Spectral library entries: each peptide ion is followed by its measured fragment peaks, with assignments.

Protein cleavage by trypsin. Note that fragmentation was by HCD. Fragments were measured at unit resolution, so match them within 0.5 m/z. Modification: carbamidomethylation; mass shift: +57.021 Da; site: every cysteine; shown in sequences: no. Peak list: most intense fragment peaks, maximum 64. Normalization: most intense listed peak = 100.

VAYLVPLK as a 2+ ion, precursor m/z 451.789
{120.19, 10}
{127.21, 14}
{129.16, 6} y1-H2O
{130.12, 10} y1-NH3
{136.13, 27} Y immonium
{143.15, 42} a2
{147.15, 19} y1
{157.14, 6}
{171.17, 31} b2
{172.23, 4}
{175.18, 15}
{183.28, 14}
{185.24, 8}
{187.24, 4}
{197.22, 4}
{203.25, 5}
{207.22, 4}
{211.17, 13}
{215.18, 9}
{226.09, 4}
{235.05, 9}
{244.10, 5}
{249.19, 11}
{254.22, 4}
{260.31, 4} y2
{261.23, 6}
{277.13, 11}
{285.21, 5}
{289.28, 4}
{299.22, 5}
{310.30, 4}
{325.29, 5}
{333.15, 5}
{334.13, 8} b3
{339.30, 9} y3-H2O
{345.23, 5}
{348.29, 13}
{355.72, 6}
{357.32, 100} y3
{358.31, 5} y3 isotope
{386.47, 4}
{416.39, 4}
{424.41, 12}
{429.39, 5} b4-H2O
{433.25, 12}
{434.34, 10}
{435.47, 4}
{456.40, 19} y4
{457.53, 7} y4 isotope
{463.48, 4}
{467.18, 4}
{474.41, 6}
{475.29, 4}
{481.15, 6}
{516.35, 5}
{545.46, 4}
{569.51, 12} y5
{629.58, 7}
{657.38, 4}
{660.49, 5}
{700.49, 9}
{732.62, 31} y6
{733.66, 7} y6 isotope
{803.69, 17} y7
Estimated probability: 99%

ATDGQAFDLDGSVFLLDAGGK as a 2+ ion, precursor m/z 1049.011
{185.17, 19}
{199.22, 21}
{226.40, 19}
{239.27, 19}
{273.03, 20}
{288.12, 22} b3
{302.18, 34}
{319.26, 37}
{332.26, 27} y4
{337.14, 59}
{340.09, 44}
{359.14, 19}
{372.24, 29}
{398.39, 23}
{402.34, 22}
{435.09, 25}
{447.27, 100} y5
{451.09, 22}
{471.51, 24}
{509.27, 32}
{516.08, 21}
{545.92, 29}
{551.25, 27}
{560.45, 28} y6
{561.29, 30}
{575.38, 26}
{644.78, 56}
{653.79, 21}
{657.18, 29}
{673.61, 22} y7
{705.55, 31}
{715.01, 19}
{716.33, 24}
{796.21, 20}
{806.52, 21} b8
{820.70, 32} y8
{826.63, 40}
{860.17, 40}
{860.86, 38}
{884.67, 24}
{919.72, 23} y9 or b9
{927.30, 23}
{928.62, 39}
{940.63, 19}
{972.49, 24}
{979.33, 29}
{984.23, 20}
{1040.70, 39}
{1064.56, 31}
{1072.44, 22}
{1119.92, 18}
{1178.81, 23} y12 or b12
{1179.71, 44}
{1197.74, 23}
{1278.97, 22}
{1292.85, 31}
{1355.73, 28}
{1407.04, 56} y14
{1409.11, 20}
{1510.95, 28}
{1554.28, 42} y15
{1555.12, 38} y15 isotope
{1625.00, 46} y16
{1635.35, 33}
Estimated probability: 99%

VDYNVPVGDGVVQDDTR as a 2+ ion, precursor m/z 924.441
{169.21, 4}
{173.05, 8}
{186.26, 4}
{187.24, 3}
{215.24, 4} b2
{268.29, 6}
{276.13, 13} y2
{278.19, 8}
{286.17, 6}
{289.21, 6}
{378.17, 4} b3
{388.28, 5}
{393.18, 9}
{415.34, 3}
{428.33, 6}
{431.36, 4}
{440.33, 5}
{447.23, 6}
{458.32, 4}
{464.30, 7} a4
{468.31, 6}
{492.30, 21} b4
{493.34, 4} b4 isotope
{506.22, 9} y4
{528.39, 4}
{546.28, 8}
{553.35, 4}
{554.40, 4}
{563.37, 10} a5
{574.27, 4} b5-NH3
{591.43, 16} b5
{629.71, 10} y12 2+
{634.35, 4} y5
{673.22, 4}
{703.53, 13}
{733.51, 4} y6
{788.39, 3}
{790.47, 9}
{840.66, 3}
{844.56, 4} b8
{889.58, 19} y8
{890.70, 7} y8 isotope
{904.69, 14}
{906.56, 7}
{907.62, 7}
{908.60, 3}
{968.01, 5}
{1035.61, 5}
{1061.66, 13} y10
{1062.64, 4} y10 isotope
{1081.08, 3}
{1085.80, 3}
{1143.69, 3} y11-NH3
{1149.71, 12}
{1160.82, 5} y11
{1214.96, 7}
{1234.56, 3}
{1239.82, 5} y12-H2O
{1240.64, 4}
{1257.80, 100} y12
{1258.83, 46} y12 isotope
{1259.85, 9}
{1278.81, 7}
{1357.90, 5}
Estimated probability: 99%